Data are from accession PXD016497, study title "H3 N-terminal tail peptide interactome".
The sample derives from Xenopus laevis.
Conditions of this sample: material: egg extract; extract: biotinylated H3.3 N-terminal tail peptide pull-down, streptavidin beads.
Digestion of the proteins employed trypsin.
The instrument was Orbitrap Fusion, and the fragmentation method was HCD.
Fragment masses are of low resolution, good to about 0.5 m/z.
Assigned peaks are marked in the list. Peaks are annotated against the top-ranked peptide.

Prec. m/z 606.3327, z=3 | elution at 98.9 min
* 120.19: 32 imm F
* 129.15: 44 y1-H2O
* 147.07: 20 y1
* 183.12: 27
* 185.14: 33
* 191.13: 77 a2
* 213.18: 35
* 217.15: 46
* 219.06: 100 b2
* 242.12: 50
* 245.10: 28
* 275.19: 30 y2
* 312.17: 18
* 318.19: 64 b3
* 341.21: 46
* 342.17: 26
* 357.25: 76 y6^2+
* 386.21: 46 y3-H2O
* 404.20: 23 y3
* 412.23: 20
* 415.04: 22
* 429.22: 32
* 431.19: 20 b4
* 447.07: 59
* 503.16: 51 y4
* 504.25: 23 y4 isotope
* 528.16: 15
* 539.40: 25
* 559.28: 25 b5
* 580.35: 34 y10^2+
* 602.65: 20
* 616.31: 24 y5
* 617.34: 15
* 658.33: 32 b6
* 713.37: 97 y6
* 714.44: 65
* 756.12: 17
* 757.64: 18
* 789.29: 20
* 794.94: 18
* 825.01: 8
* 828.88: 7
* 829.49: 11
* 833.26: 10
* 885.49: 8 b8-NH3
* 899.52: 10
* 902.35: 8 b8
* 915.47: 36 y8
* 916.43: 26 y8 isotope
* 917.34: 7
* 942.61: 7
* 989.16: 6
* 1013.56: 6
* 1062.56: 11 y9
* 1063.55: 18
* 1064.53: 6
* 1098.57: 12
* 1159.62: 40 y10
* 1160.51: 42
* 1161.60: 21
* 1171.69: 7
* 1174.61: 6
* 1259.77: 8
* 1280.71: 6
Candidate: AFVLQVPFSDPLVEQK
How sure: firm
Alternative assignments: none close
PTMs: none; Formula: C86H133N19O24; Precursor mass error: -0.4 ppm; Explained intensity: 53%; Backbone bonds with an ion: 13 of 15; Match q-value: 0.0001; Precursor neutral mass: 1815.976 Da; Order not shown by the fragments: A1-F2, S9-D10